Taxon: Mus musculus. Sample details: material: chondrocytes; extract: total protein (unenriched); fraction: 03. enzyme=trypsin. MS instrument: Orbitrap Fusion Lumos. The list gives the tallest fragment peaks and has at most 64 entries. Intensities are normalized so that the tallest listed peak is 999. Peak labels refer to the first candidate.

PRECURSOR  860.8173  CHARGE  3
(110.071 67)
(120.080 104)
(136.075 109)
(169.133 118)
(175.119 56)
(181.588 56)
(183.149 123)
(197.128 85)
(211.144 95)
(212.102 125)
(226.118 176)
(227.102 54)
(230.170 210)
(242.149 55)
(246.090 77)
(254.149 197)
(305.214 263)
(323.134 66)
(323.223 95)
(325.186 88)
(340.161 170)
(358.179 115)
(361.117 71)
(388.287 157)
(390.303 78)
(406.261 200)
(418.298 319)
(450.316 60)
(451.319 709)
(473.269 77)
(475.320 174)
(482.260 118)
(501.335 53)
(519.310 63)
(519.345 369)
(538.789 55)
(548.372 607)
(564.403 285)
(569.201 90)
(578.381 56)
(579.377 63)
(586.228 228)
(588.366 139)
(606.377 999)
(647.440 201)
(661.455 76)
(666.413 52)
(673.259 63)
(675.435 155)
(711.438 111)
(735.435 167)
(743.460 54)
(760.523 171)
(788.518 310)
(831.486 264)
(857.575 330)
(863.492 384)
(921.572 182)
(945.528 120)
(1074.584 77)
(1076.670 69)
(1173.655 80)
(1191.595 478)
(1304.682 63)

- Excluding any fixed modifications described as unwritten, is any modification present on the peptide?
  Yes, it bears a TMTpro tag on the N-terminus, oxidation on M15 and a TMTpro tag on K17.

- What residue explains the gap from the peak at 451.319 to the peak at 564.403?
  Peak-to-peak difference 113.084; matches leucine or isoleucine (L/I), residue mass 113.084.

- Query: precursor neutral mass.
  A neutral mass of 2579.430 Da follows from (m/z − 1.00728) × 3.

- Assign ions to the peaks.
  m/z 451.319: y1
m/z 564.403: y2
m/z 711.438: y3
m/z 921.572: y5
m/z 406.261: b1
m/z 519.345: b2
m/z 606.377: b3
m/z 831.486: b5
m/z 945.528: b6
m/z 1191.595: b8
m/z 1304.682: b9
m/z 647.440: y3-CH4SO
m/z 760.523: y4-CH4SO
m/z 857.575: y5-CH4SO
m/z 501.335: b2-H2O
m/z 588.366: b3-H2O
m/z 578.381: a3
m/z 325.186: internal NPL
m/z 340.161: internal PQN
m/z 358.179: internal PLM[Oxidation]
m/z 361.117: internal NMD
m/z 586.228: internal PQNMD
m/z 305.214: tag ion

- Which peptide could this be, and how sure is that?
  [TMTpro]-TISPQNMDILQNPLM[Oxidation]IK[TMTpro] (confidence 99%)

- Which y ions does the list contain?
  y1, y2, y3 and y5.

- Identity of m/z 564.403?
  m/z 564.403 is identified as y2, representing the last 2 residues (IK), charge 1+.

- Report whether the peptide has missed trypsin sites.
  The peptide contains none.

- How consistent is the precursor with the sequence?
  Expected m/z 860.8177; deviation -0.4 ppm.